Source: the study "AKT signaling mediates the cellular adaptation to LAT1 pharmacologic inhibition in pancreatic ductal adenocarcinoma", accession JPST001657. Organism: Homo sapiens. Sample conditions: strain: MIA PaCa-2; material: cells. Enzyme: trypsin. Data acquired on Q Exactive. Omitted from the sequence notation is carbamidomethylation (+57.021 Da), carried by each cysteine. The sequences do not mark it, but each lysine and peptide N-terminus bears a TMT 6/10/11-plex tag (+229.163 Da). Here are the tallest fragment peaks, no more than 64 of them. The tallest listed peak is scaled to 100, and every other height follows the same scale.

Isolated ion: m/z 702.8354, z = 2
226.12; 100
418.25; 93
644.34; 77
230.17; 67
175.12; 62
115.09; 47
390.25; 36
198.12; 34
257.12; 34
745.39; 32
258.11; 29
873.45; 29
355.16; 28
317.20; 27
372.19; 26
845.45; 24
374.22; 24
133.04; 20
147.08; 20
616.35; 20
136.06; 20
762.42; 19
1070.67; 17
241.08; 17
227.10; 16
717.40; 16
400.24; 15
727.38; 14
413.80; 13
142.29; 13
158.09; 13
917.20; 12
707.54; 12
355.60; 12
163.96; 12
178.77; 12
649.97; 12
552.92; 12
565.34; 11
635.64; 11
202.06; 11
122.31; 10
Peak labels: 147.08 (y1 +Q), 372.19 (y3 +PQ), 317.20 (b1 +S), 418.25 (b2 +T), 644.34 (b4 +PE), 745.39 (b5 +T), 873.45 (b6 +Q), 257.12 (y2-H2O), 258.11 (y2-NH3), 355.16 (y3-NH3), 400.24 (b2-H2O), 727.38 (b5-H2O), 390.25 (a2), 616.35 (a4), 717.40 (a5), 845.45 (a6), 133.04 (immonium C(cam)), 230.17 (intact tag)
Likeliest peptide: STPETQCPQQ
Reliability: near certain
Elemental formula: C54[13C]4H94N15[15N]O22S
Mass error: +0.6 ppm
Explained intensity: 54%
Organism: Homo sapiens
Neutral mass: 1403.656 Da